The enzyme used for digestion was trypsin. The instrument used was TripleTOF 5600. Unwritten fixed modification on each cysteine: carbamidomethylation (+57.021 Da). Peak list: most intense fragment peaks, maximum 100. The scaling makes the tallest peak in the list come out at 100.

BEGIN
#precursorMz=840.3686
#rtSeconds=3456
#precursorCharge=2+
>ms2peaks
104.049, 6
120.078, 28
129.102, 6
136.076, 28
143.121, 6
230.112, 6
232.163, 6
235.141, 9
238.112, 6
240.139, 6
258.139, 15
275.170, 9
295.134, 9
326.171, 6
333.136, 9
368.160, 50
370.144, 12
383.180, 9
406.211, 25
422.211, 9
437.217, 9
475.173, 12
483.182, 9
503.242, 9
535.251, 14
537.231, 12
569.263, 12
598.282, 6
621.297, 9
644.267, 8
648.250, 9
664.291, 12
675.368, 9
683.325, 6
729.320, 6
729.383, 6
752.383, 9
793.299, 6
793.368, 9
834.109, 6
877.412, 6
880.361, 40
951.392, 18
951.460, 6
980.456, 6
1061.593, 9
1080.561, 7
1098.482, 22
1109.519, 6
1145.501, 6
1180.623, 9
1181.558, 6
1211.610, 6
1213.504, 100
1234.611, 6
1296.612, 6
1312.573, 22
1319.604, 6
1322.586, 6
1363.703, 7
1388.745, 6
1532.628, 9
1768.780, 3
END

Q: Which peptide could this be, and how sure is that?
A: FGYVDFASEEEMQK
Certainty: 99%
Also possible: none close

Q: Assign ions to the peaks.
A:
| m/z | ion |
|---|---|
| 120.078 | immonium F |
| 129.102 | y1-H2O |
| 136.076 | immonium Y |
| 275.170 | y2 |
| 368.160 | b3 |
| 406.211 | y3 |
| 535.251 | y4 |
| 664.291 | y5 |
| 729.320 | b6 |
| 880.361 | y7 |
| 951.392 | y8 |
| 1098.482 | y9 |
| 1145.501 | b10 |
| 1213.504 | y10 |
| 1312.573 | y11 |
| 1532.628 | y13 |

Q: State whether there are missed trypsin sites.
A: No.

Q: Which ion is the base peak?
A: m/z 1213.504 is due to y10, that is, the last 10 residues (DFASEEEMQK), charge 1+.

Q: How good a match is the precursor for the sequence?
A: The expected m/z is 840.3665, making the error +2.5 ppm.